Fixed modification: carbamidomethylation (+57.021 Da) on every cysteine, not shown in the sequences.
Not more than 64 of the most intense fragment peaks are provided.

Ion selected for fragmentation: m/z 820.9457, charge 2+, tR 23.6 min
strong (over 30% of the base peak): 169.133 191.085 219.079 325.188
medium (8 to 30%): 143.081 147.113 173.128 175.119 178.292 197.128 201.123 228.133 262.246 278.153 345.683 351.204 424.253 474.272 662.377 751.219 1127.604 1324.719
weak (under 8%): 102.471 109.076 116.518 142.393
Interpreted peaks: 147.11 is y1 +K, 278.15 is y2 +M, 474.27 is y4 +PV, 662.38 is y12++, 219.08 is b2 +SM, 191.09 is a2, 169.13 is internal-VP-CO, 197.13 is internal-VP, 228.13 is internal-VQ, 325.19 is internal-PVQ, 424.25 is internal-VPVQ
Sequence: SMVPVQVQINAPVMK
Conf.: high
Mods: none; Chemical formula: C72H125N19O20S2; Theoretical neutral mass: 1639.8790 Da; Mass error: -1.3 ppm; Matched intensity: 67%; Bond coverage: 5 of 14; Stretches of unproven order: S1-M2, P4-A11, P12-V13

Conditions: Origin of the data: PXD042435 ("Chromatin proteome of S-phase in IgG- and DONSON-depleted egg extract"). Organism(s): Xenopus laevis. Conditions of this sample: material: egg extract replicating chromatin; fraction: band 09. The protein sample was treated with trypsin for digestion. The instrument in this experiment was Orbitrap Fusion Lumos.